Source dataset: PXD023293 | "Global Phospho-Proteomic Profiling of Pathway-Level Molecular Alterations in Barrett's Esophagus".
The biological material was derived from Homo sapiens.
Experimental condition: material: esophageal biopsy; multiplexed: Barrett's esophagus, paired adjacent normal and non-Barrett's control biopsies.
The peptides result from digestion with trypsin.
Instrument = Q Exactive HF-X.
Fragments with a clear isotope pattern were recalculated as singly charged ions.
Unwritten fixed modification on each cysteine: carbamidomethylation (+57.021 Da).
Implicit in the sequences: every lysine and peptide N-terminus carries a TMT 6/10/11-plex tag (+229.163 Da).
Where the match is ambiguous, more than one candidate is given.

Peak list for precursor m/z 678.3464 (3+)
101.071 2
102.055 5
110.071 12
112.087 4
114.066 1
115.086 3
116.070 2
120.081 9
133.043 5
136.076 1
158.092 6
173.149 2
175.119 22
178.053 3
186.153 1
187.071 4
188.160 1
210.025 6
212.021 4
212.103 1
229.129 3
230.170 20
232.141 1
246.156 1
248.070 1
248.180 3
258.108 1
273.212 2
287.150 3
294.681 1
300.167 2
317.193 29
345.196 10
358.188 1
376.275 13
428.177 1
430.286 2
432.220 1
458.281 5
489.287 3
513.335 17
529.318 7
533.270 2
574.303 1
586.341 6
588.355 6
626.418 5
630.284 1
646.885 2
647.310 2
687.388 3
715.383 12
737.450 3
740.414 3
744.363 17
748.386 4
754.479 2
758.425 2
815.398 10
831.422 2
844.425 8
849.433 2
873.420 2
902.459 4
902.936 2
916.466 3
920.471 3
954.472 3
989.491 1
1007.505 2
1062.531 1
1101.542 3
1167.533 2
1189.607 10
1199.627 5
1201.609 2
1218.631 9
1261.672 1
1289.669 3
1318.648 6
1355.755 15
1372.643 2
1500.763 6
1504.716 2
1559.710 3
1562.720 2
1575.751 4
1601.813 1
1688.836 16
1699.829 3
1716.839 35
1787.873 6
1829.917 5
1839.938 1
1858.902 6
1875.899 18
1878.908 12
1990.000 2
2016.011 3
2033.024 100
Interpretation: DLAGEEAFRAPNTDAAR (0.99)
Calculated monoisotopic mass: 2032.0177 Da
Precursor error: -0.1 ppm
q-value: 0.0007
Source protein: Zinc finger protein 185 (ZNF185, O15231)
Observed mass: 2032.017 Da
Matched peaks: 175.119 -> y1 +R | 246.156 -> y2 +A | 317.193 -> y3 +A | 432.220 -> y4 +D | 533.270 -> y5 +T | 647.310 -> y6 +N | 744.363 -> y7 +P | 815.398 -> y8 +A | 1189.607 -> y11 +AFR | 1318.648 -> y12 +E | 1504.716 -> y14 +GE | 1575.751 -> y15 +A | 1688.836 -> y16 +L | 345.196 -> b1 +D | 458.281 -> b2 +L | 529.318 -> b3 +A | 586.341 -> b4 +G | 715.383 -> b5 +E | 844.425 -> b6 +E | 1062.531 -> b8 +AF | 1218.631 -> b9 +R | 1289.669 -> b10 +A | 1500.763 -> b12 +PN | 1601.813 -> b13 +T | 1716.839 -> b14 +D | 1787.873 -> b15 +A | 1858.902 -> b16 +A | 158.092 -> y1-NH3 | 229.129 -> y2-NH3 | 300.167 -> y3-NH3 | 630.284 -> y6-NH3 | 954.472 -> y9-NH3 | 1101.542 -> y10-NH3 | 1201.609 -> b9-NH3 | 430.286 -> a2 | 687.388 -> a5 | 1261.672 -> a10 | 2033.024 -> precursor | 187.071 -> GE internal | 212.103 -> PN internal | 258.108 -> AGE internal | 428.177 -> PNTD internal | 102.055 -> immonium E | 112.087 -> immonium R-NH3 | 120.081 -> immonium F | 230.170 -> cleaved tag